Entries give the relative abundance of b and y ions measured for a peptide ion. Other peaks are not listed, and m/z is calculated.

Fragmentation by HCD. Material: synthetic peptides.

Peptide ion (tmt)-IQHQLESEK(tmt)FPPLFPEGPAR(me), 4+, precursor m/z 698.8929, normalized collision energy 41
189.135 23 y1
304.690 20 b3++
320.674 29 y6++
343.254 30 b1
357.224 6 y3
368.719 100 b4++
394.208 3 y7++
414.246 82 y4
425.261 24 b5++
471.313 84 b2
489.782 25 b6++
517.968 44 b9+++
533.298 6 b7++
543.289 36 y5
547.803 5 y10++
566.991 18 b10+++
597.819 6 b8++
599.342 6 b11+++
608.372 69 b3
640.341 98 y6
718.410 2 b14+++
736.430 11 b4
776.448 28 b9++
787.410 20 y7
849.514 5 b5
849.983 19 b10++
898.509 4 b11++
900.494 9 y8
908.004 3 y14++
972.525 2 y15++
978.557 5 b6
997.547 17 y9
1003.577 2 b13++
1065.589 2 b7
1094.599 12 y10
1194.632 4 b8

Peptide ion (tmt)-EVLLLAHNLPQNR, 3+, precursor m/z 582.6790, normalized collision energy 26
175.119 5 y1
289.162 1 y2
359.213 2 b1
417.220 2 y3
439.733 71 y7++
458.281 3 b2
475.252 21 y8++
503.318 49 b7++
514.273 88 y4
531.794 6 y9++
560.340 100 b8++
571.365 18 b3
588.336 1 y10++
616.882 75 b9++
627.357 41 y5
665.408 1 b10++
684.449 50 b4
694.412 2 y12++
729.438 4 b11++
741.400 86 y6
786.459 5 b12++
797.533 34 b5
868.570 72 b6
878.459 28 y7
949.496 12 y8
1062.580 4 y9

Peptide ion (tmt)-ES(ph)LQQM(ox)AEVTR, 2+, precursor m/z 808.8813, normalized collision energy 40
175.119 100 y1
276.167 24 y2
359.213 94 b1
375.235 52 y3
489.737 8 y8++
504.278 14 y4
526.211 11 b2
575.315 35 y5
639.295 7 b3
722.350 4 y6
767.354 24 b4
895.412 11 b5
978.467 3 y8

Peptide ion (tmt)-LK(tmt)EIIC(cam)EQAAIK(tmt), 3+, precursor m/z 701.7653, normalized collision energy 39
343.254 20 b1
350.760 9 b2++
376.276 57 y1
415.281 100 b3++
471.823 45 b4++
489.360 29 y2
528.365 21 b5++
560.397 29 y3
608.380 17 b6++
631.434 24 y4
672.902 18 b7++
700.512 9 b2
736.931 16 b8++
759.493 9 y5
772.450 6 b9++
807.968 2 b10++
829.555 25 b3
888.535 5 y6
942.639 14 b4
1048.566 6 y7
1055.723 8 b5
1161.650 4 y8
1344.796 4 b7
1472.855 2 b8
1543.892 1 b9